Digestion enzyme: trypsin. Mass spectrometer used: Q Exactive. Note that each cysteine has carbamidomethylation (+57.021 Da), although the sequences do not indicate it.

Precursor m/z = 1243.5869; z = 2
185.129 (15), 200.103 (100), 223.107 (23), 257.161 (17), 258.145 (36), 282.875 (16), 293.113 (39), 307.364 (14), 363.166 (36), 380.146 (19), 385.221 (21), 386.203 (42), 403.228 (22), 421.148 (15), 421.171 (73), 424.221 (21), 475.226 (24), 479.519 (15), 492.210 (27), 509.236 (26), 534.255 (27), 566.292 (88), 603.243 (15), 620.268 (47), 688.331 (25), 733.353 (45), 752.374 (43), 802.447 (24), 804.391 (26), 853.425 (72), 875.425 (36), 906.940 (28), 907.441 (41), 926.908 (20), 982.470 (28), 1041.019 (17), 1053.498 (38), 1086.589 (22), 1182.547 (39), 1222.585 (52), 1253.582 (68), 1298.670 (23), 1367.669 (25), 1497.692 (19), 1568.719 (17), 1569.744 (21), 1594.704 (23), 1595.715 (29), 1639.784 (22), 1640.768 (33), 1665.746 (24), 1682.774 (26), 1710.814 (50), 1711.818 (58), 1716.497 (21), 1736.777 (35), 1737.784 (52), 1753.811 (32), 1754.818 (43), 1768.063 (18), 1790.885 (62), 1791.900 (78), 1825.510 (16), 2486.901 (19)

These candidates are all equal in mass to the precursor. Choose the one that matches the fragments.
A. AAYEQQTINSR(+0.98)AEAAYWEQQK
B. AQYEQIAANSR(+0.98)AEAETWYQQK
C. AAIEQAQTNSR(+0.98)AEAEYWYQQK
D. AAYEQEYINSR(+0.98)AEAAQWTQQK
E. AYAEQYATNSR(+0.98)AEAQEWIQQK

Candidate B: AQYEQIAANSR(+0.98)AEAETWYQQK.

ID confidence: 0.90
Peak annotations:
200.103: b2
566.292: y4
421.171: internal QYE
853.425: y6
1253.582: y10
1737.784: y15-NH3+i
620.268: b5
733.353: b6
752.374: y5
1754.818: y15+i
386.203: y3-NH3
293.113: internal YE
1182.547: y9
1053.498: y8
258.145: y2-NH3
875.425: b8
363.166: b3
1736.777: y15-NH3
1753.811: y15
1595.715: y13-NH3+i
982.470: y7
534.255: internal YEQI
492.210: b4
804.391: b7
1682.774: y14
1665.746: y14-NH3
1594.704: y13-NH3
403.228: y3
385.221: y3-H2O
1497.692: y12
257.161: y2-H2O
603.243: b5-NH3
185.129: internal IA